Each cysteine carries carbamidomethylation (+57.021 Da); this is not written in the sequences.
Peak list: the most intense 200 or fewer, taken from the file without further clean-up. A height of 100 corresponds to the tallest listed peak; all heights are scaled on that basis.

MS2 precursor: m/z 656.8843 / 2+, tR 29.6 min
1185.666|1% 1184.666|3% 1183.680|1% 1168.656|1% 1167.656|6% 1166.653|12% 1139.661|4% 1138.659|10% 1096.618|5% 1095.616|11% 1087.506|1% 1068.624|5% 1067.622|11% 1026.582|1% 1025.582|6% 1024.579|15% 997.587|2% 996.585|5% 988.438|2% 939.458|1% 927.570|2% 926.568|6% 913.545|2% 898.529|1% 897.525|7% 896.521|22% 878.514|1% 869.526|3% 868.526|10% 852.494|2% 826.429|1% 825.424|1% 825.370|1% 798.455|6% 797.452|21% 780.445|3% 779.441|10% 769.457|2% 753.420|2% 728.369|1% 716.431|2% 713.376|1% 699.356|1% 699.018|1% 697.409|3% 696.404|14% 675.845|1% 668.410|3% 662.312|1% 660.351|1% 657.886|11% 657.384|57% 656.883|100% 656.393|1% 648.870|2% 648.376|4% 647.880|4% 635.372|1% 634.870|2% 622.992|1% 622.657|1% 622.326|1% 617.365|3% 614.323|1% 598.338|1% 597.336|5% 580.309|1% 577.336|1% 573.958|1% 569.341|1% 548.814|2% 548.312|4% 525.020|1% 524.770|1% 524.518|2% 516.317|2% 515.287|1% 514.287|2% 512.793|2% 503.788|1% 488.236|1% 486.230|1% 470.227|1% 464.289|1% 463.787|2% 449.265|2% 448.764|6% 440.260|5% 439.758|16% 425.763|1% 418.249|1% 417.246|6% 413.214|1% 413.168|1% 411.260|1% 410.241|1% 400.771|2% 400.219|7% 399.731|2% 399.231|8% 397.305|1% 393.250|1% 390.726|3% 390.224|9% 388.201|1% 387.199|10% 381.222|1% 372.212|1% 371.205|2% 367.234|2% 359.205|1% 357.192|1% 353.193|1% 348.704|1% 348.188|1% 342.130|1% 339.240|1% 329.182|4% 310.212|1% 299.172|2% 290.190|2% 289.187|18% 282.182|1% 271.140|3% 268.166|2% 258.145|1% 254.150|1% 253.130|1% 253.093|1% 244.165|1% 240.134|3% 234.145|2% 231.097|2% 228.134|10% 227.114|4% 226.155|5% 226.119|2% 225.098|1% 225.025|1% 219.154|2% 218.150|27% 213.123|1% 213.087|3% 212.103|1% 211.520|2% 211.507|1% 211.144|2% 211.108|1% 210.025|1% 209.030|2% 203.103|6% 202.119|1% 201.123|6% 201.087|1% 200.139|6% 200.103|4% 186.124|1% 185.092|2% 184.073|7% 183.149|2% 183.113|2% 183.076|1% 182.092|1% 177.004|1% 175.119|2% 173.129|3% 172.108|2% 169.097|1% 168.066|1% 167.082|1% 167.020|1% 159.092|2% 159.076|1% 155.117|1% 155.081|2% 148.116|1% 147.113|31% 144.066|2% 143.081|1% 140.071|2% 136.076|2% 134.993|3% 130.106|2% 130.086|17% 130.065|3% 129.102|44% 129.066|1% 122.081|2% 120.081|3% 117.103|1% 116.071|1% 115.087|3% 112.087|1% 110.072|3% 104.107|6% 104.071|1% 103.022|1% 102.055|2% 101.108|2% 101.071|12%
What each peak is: 656.88: precursor^2 | 657.38: precursor^2 iso1 | 129.10: y1-H2O | 147.11: y1 | 218.15: y2 | 896.52: b8 | 797.45: b7 | 289.19: y3 | 130.09: y1-NH3 | 439.76: b8-H2O^2 | 1024.58: b9 | 696.40: b6 | 101.07: immonium Q | 1166.65: b11 | 1067.62: a10 | 1095.62: b10 | 657.89: precursor^2 iso2 | 779.44: b7-H2O | 387.20: b3 | 1138.66: a11 | 868.53: a8 | 390.22: b7-H2O^2 | 399.23: b7^2 | 897.53: b8 iso1 | 400.22: y4-NH3 | 1025.58: b9 iso1 | 926.57: y9 | 203.10: a2 | 798.46: b7 iso1 | 200.14: y2-H2O | 1167.66: b11 iso1 | 417.25: y4 | 448.76: b8^2 | 201.12: y2-NH3 | 440.26: b8-H2O^2 iso1 | 996.59: a9 | 1096.62: b10 iso1 | 597.34: b5 | 1068.62: a10 iso1 | 200.10: int QA | 648.38: precursor-NH3^2 | 1139.66: a11 iso1 | 329.18: int TVQ | 548.31: b10^2 | 647.88: precursor-H2O^2 | 780.45: b7-H2O iso1 | 697.41: b6 iso1 | 617.37: y6 | 869.53: a8 iso1 | 213.09: b2-H2O | 668.41: a6 | 390.73: b7-H2O^2 iso1 | 115.09: int AA-CO | 271.14: int QAA | 231.10: b2 | 512.79: b9^2 | 716.43: y7 | 299.17: int VQA | 130.11: y1-H2O iso1 | 183.15: int PI-CO | 927.57: y9 iso1 | 548.81: b10^2 iso1 | 997.59: a9 iso1 | 399.73: b7^2 iso1 | 172.11: int QA-CO | 144.07: b1 | 516.32: y5 | 290.19: y3 iso1 | 211.14: int PI | 219.15: y2 iso1 | 769.46: a7 | 463.79: y9^2 | 449.27: b8^2 iso1 | 101.11: immonium K | 310.21: int PIV | 878.51: b8-H2O | 569.34: a5 | 388.20: b3 iso1 | 359.21: a3 | 148.12: y1 iso1 | 116.07: a1 | 143.08: int AA | 348.70: b6^2 | 898.53: b8 iso2 | 411.26: int PIVT | 112.09: immonium R-NH3 | 598.34: b5 iso1 | 580.31: b5-NH3 | 1168.66: b11 iso2 | 1026.58: b9 iso2 | 464.29: y9^2 iso1 | 418.25: y4 iso1 | 503.79: b9-H2O^2
ID: [+42.0106]-TSRPIVTVQAAK - 0.99
Chemical formula: C57H101N17O18
Calculated mass: 1311.7510 Da
Precursor error: +2.3 ppm
Matched intensity: 80%
Bonds covered: 10 of 11
Measured neutral mass: 1311.754 Da
Likely also present: INVYYNEASGGK, 2+, precursor 657.82. Ions: 228.13: b2 | 348.19: y4 | 662.31: y7 | 825.37: y8 | 988.44: y9 | 1087.51: y10

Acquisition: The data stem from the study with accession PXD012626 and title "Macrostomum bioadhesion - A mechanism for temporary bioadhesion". This one is from Macrostomum lignano. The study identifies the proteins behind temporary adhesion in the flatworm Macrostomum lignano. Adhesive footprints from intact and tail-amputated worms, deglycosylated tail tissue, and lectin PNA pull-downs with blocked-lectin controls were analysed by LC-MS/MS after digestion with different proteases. Experimental condition: strain: DV1. Proteins were digested with trypsin. Mass spectrometer: Q Exactive. Fragmentation method: HCD.